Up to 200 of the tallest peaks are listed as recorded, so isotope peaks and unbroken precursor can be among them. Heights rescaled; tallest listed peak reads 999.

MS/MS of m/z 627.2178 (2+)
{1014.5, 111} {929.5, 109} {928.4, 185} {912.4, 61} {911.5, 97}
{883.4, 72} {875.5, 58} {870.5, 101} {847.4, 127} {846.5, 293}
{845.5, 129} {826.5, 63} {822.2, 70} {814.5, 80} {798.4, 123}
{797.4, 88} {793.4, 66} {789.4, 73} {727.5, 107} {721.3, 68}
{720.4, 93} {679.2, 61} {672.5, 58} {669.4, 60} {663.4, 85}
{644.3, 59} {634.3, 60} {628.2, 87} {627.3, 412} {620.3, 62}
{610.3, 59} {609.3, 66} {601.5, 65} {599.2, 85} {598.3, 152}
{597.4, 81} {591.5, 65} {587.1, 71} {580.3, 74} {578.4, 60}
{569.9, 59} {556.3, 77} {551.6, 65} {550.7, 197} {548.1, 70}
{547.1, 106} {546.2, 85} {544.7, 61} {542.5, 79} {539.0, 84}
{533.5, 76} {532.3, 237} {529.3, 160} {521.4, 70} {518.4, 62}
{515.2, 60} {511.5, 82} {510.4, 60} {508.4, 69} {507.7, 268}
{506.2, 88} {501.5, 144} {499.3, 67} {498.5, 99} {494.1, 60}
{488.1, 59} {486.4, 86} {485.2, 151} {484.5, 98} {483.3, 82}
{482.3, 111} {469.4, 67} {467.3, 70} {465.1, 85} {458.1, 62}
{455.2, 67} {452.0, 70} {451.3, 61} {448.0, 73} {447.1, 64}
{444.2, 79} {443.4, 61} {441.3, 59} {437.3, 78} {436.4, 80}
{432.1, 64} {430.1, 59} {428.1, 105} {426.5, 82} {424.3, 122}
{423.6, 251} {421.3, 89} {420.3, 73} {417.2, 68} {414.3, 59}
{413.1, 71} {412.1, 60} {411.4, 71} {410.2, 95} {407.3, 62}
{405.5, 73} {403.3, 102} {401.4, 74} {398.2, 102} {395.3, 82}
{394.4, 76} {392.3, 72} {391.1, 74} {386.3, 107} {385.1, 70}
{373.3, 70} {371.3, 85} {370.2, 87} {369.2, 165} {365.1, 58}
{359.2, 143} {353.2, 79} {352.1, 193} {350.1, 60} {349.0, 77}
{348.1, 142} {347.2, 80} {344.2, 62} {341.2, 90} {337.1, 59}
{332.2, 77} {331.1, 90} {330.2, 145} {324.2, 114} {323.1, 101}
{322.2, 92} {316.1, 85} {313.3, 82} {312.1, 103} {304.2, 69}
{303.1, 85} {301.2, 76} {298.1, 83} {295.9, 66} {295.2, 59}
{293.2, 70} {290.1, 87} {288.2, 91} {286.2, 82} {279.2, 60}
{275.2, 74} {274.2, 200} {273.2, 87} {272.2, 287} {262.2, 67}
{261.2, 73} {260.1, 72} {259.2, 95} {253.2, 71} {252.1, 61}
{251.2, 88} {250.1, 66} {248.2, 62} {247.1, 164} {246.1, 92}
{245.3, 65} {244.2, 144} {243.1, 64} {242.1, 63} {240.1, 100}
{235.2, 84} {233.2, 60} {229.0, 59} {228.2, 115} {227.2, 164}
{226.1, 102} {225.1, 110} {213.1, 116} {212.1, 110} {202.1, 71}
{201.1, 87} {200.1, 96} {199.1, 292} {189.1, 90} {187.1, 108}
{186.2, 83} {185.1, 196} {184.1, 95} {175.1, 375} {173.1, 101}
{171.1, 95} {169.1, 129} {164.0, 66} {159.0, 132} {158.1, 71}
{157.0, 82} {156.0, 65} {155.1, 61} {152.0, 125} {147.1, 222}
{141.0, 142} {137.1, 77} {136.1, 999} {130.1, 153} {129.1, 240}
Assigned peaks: y1 = 175.1; y2 = 274.2; y3 = 403.3; y4 = 532.3; y5 = 663.4; y6 = 720.4; y1-H2O = 157.0; y7-H3PO4 = 789.4; b2-H3PO4 = 141.0; b3-H3PO4 = 212.1
Hits: {"AS(ph)AGS(ph)GMEEVR": "99%"}
Elemental formula: C42H74N14O24P2S
Calculated mass: 1252.4196 Da
Cleavages seen: 6 of 10
Protein match: Transmembrane protein 47 (Tmem47, Q9JJG6)
Residues: 2-12
Taxon: Mus musculus
Precursor neutral mass: 1252.421 Da
Order taken from the database: A1-S5

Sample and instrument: The sample comes from Mus musculus. Instrument used: Orbitrap Fusion Lumos. Low-resolution MS/MS; allow 0.5 m/z on fragment masses.